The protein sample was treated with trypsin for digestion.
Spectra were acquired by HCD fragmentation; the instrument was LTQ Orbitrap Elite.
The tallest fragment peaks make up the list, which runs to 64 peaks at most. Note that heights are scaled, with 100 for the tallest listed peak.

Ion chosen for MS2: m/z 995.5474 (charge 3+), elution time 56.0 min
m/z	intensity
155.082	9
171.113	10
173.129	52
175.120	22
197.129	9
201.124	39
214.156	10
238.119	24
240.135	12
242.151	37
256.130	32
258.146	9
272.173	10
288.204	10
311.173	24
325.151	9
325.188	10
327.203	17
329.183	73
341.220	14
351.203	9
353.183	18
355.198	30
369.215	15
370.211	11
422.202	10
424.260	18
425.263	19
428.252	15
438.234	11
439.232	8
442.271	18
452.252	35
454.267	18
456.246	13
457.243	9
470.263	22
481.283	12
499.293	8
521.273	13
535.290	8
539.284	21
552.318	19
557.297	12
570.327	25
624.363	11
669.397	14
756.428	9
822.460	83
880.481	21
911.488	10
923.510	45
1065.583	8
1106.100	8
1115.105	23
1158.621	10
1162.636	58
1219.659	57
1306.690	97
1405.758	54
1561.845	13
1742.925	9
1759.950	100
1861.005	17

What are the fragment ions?
PG internal = 155.082 | LG internal = 171.113 | a2 = 173.129 | y1 = 175.120 | b2 = 201.124 | LQ-28 internal = 214.156 | PGT-18 internal = 238.119 | PAA internal = 240.135 | LQ internal = 242.151 | PGT internal = 256.130 | AVS internal = 258.146 | y2 = 288.204 | b3-18 = 311.173 | b3 = 329.183 | LGAV internal = 341.220 | AVSP internal = 355.198 | PGTL internal = 369.215 | QLGA internal = 370.211 | b4-18 = 424.260 | y3 = 425.263 | PAATP internal = 438.234 | b4 = 442.271 | PTGVV internal = 454.267 | PGTLT internal = 470.263 | b5-18 = 481.283 | b5 = 499.293 | PAATPT internal = 539.284 | b6-18 = 552.318 | b6 = 570.327 | y5 = 624.363 | b7 = 669.397 | b8 = 756.428 | y7 = 822.460 | y18^2 = 880.481 | y8 = 923.510 | y10 = 1065.583 | y23-18^2 = 1106.100 | y23^2 = 1115.105 | y24^2 = 1158.621 | y11 = 1162.636 | y12 = 1219.659 | y13 = 1306.690 | y14 = 1405.758 | y16 = 1561.845 | y18-17 = 1742.925 | y18 = 1759.950 | y19 = 1861.005

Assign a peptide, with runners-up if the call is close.
* SLQLGAVSPGTLTPTGVVSGPAATPTAQHLR (99%)

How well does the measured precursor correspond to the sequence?
The theoretical m/z is 995.5436, which gives an error of +3.8 ppm.

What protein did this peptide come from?
Transcriptional coactivator YAP1 (YAP1, P46937), residues 131 to 161.

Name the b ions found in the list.
b2, b3, b4, b5, b6, b7 and b8.

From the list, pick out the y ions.
y1, y2, y3, y5, y7, y8, y10, y11, y12, y13, y14, y16, y18, y19, y23 and y24.